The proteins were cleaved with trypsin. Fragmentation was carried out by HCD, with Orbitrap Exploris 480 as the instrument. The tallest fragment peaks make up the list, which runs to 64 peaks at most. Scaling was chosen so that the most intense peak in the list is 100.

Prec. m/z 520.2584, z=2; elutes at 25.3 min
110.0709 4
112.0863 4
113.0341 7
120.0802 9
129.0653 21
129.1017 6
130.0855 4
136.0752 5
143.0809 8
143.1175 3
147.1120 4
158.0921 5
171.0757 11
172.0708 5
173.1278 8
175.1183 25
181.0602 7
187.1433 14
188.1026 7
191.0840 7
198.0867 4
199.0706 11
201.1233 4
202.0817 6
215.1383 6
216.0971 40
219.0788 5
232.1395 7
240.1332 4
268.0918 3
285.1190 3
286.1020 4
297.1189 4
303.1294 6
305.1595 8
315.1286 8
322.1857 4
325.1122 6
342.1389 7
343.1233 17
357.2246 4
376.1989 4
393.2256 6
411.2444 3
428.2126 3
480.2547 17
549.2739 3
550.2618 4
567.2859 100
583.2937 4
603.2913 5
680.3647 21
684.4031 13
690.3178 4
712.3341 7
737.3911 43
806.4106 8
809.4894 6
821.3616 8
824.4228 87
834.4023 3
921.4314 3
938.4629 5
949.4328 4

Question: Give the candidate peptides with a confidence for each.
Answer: TNSGISSAFR (99%)

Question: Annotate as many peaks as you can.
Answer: immonium R-NH3 (112.0863), immonium F (120.0802), y1-NH3 (158.0921), internal-IS-CO (173.1278), y1 (175.1183), a2 (188.1026), b2-H2O (198.0867), b2-NH3 (199.0706), internal-IS (201.1233), internal-NS (202.0817), b2 (216.0971), b3-H2O (285.1190), b3-NH3 (286.1020), b3 (303.1294), y2-NH3 (305.1595), y2 (322.1857), b4-H2O (342.1389), b4-NH3 (343.1233), y3-NH3 (376.1989), y3 (393.2256), y4 (480.2547), y5-H2O (549.2739), y5-NH3 (550.2618), y5 (567.2859), y6 (680.3647), y7 (737.3911), y8-H2O (806.4106), y8 (824.4228), y9-NH3 (921.4314), y9 (938.4629)

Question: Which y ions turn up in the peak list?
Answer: y1, y2, y3, y4, y5, y6, y7, y8 and y9.

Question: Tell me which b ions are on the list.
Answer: b2 and b3.

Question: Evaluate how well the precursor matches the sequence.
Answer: Compared with the calculated m/z (520.2620), the error amounts to -6.9 ppm.